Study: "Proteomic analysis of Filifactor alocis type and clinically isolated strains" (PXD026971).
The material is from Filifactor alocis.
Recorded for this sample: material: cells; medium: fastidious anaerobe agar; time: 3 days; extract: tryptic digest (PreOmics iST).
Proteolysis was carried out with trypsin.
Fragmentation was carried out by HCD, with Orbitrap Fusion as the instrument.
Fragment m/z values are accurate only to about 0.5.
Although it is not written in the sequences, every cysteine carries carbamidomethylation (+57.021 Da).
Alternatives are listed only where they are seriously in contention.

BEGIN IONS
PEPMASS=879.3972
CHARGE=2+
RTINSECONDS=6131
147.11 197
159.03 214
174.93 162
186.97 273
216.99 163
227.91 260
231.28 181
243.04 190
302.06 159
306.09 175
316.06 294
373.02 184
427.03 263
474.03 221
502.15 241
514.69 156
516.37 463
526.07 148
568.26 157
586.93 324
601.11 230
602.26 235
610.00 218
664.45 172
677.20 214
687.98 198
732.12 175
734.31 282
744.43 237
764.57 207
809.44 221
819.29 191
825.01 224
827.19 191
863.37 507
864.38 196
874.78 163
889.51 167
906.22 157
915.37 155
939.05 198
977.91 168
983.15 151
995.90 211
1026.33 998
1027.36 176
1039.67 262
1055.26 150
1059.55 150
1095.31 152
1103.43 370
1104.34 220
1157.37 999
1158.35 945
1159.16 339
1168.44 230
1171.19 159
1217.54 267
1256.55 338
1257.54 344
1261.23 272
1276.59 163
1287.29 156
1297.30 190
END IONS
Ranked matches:
- N[Deamidated]AEGEVMYEFAPIMR (99%)
Modifications: deamidation on N1
Elemental formula: C77H116N18O25S2
Error: -0.1 ppm
Share of listed intensity explained: 37%
Backbone bonds with an ion: 11 of 14
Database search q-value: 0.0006
From protein: Copper amine oxidase-like N-terminal domain-containing protein (HMPREF0389_01643, D6GU53)
Neutral mass: 1756.780 Da
Order not shown by the fragments: N1-A2, F10-A11, P12-I13
Peak annotations: {"a(2)": 159.03, "y(1)": 174.93, "b(2)": 186.97, "y(2)": 306.09, "b(3)": 316.06, "b(4)": 373.02, "a(5)": 474.03, "b(5)": 502.15, "y(4)": 516.37, "b(6)": 601.11, "b(7)": 732.12, "y(6)": 734.31, "y(7)": 863.37, "y(7) M+1": 864.38, "y(8)": 1026.33, "y(8) M+1": 1027.36, "y(9)": 1157.37, "y(10)": 1256.55}